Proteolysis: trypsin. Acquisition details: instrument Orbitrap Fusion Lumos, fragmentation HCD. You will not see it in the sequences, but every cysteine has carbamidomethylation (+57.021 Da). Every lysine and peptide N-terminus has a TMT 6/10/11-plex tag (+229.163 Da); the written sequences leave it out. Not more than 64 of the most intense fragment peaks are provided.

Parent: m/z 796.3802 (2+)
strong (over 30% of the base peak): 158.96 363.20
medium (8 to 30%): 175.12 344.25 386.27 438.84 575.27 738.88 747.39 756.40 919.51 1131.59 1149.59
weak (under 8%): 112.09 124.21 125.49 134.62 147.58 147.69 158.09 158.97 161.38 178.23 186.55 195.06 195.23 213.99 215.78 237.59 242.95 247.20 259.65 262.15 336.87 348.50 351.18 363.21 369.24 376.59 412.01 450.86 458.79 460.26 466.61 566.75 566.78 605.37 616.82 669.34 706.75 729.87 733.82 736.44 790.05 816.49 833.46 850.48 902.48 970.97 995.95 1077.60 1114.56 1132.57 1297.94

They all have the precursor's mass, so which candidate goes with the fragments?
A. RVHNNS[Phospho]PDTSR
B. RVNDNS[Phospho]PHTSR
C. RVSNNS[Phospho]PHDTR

A fits best.

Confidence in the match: 0.99
Peaks accounted for:
175.12: y1
262.15: y2
363.20: y3
575.27: y5
386.27: b1
736.44: b4
850.48: b5
158.09: y1-NH3
605.37: b3-NH3
833.46: b5-NH3
919.51: b6-H3PO4
460.26: b6-H3PO4 2+
1131.59: b8-H3PO4
616.82: b9-H3PO4 2+
747.39: parent-H3PO4 2+
351.18: int. VHN
112.09: immonium R-NH3